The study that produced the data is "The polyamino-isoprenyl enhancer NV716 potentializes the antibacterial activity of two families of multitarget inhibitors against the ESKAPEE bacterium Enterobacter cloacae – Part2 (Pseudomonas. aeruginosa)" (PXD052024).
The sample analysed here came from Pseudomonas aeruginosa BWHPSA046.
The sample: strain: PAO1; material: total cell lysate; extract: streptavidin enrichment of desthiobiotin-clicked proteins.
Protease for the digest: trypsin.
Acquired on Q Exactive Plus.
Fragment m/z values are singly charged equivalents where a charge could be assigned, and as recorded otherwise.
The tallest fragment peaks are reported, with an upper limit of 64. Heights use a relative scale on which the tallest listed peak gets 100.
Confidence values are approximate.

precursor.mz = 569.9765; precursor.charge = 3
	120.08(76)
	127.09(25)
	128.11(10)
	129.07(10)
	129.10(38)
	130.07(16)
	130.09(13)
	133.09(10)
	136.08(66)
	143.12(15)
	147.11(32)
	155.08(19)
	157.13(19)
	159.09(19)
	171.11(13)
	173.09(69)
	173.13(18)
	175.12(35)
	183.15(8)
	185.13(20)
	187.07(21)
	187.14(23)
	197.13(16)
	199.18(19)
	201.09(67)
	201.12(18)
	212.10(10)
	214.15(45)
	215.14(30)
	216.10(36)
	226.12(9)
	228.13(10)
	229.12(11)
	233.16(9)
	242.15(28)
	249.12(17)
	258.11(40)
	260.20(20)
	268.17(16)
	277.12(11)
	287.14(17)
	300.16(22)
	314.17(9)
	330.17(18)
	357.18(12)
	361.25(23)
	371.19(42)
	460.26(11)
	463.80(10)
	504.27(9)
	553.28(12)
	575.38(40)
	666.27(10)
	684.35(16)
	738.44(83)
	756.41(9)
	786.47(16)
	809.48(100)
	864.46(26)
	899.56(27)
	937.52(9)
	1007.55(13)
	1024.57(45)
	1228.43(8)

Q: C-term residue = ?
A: K, lysine.

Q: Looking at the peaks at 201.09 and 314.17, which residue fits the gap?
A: The residue mass of leucine or isoleucine (L/I) is 113.08, which matches the gap of 113.08.

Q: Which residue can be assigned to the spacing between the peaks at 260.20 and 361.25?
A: Spacing 101.05 -> threonine (T), residue mass 101.05.

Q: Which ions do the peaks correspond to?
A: 147.11 y1, 260.20 y2, 361.25 y3, 575.38 y5, 738.44 y6, 809.48 y7, 1024.57 y9, 201.09 b2, 314.17 b3, 371.19 b4, 684.35 b7, 129.10 y1-H2O, 130.09 y1-NH3, 460.26 y8-H2O 2+, 1007.55 y9-NH3, 504.27 y9-NH3 2+, 173.09 a2, 143.12 LG-CO internal, 157.13 AI-CO internal, 171.11 LG internal, 173.13 IS-CO internal, 185.13 AI internal, 187.07 GE internal, 187.14 TI-CO internal, 197.13 TI-H2O internal, 201.12 IS internal, 215.14 TI internal, 216.10 SQ internal, 258.11 GEA internal, 287.14 SQA internal, 300.16 ELG internal, 136.08 imm. Y

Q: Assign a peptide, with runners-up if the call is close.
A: AELGEAISQAYTITIK (very strong, 99%)

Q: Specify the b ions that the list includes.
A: b2, b3, b4 and b7.

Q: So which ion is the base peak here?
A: Identity of m/z 809.48: y7 - the last 7 residues (AYTITIK), charge 1+.

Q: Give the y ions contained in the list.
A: y1, y2, y3, y5, y6, y7 and y9.

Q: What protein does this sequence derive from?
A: Polyribonucleotide nucleotidyltransferase (pnp, Q9HV59), residues 248 to 263.